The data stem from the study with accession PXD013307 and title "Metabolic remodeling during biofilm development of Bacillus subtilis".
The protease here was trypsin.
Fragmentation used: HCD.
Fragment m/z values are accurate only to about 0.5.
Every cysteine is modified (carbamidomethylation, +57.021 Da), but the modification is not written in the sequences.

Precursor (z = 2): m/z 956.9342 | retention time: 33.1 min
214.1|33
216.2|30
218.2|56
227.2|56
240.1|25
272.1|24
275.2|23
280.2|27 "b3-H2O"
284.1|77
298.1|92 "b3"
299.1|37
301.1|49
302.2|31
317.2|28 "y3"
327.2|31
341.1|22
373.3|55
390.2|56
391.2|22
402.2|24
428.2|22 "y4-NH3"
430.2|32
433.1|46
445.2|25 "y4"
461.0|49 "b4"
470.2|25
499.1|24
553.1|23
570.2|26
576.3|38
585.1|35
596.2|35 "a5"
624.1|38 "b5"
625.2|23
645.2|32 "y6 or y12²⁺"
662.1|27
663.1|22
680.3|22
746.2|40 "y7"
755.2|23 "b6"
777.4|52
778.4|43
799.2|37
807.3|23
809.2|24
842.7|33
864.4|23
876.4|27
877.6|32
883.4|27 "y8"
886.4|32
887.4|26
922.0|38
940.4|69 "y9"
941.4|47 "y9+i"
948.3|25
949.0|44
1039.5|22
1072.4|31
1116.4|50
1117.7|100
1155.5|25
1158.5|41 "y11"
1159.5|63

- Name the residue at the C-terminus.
  Lysine, i.e. K.

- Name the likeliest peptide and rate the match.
  APEYYMSMGHTAEQVAK
Probability: 99%
Close rivals: nothing close

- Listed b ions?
  b3, b4, b5 and b6.

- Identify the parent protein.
  3-ketoacyl-CoA thiolase (fadA, O32177), residues 140 to 156.

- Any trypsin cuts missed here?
  Count: 0.

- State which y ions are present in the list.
  y3, y4, y7, y8, y9 and y11.